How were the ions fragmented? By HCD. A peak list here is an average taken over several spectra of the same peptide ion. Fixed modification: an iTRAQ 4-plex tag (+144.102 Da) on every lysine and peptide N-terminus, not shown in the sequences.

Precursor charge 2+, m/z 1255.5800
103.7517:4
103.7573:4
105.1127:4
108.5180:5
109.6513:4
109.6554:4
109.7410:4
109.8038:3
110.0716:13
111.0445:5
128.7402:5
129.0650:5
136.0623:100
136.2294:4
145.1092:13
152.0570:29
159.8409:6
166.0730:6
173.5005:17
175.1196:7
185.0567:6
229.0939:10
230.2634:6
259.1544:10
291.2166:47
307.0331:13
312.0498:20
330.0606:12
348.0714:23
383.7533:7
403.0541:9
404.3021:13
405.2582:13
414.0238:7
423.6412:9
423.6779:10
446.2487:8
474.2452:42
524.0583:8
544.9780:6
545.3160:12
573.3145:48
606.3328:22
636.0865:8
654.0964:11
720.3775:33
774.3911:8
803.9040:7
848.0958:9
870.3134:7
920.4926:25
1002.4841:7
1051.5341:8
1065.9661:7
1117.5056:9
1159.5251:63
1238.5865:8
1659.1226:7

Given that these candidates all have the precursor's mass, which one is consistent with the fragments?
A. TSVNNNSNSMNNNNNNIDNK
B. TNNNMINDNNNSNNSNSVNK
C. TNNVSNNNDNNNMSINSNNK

Result: C, TNNVSNNNDNNNMSINSNNK. Matched b and y ions: 3 for A, 3 for B and 11 for C.

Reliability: very high
Fragment ions:
573.3145	b4
291.2166	y1
474.2452	b3
720.3775	y5
920.4926	y7
606.3328	y4
405.2582	y2
145.1092	cleaved tag
545.3160	a4
1117.5056	b9
1051.5341	y8
774.3911	b6
446.2487	a3
1002.4841	b8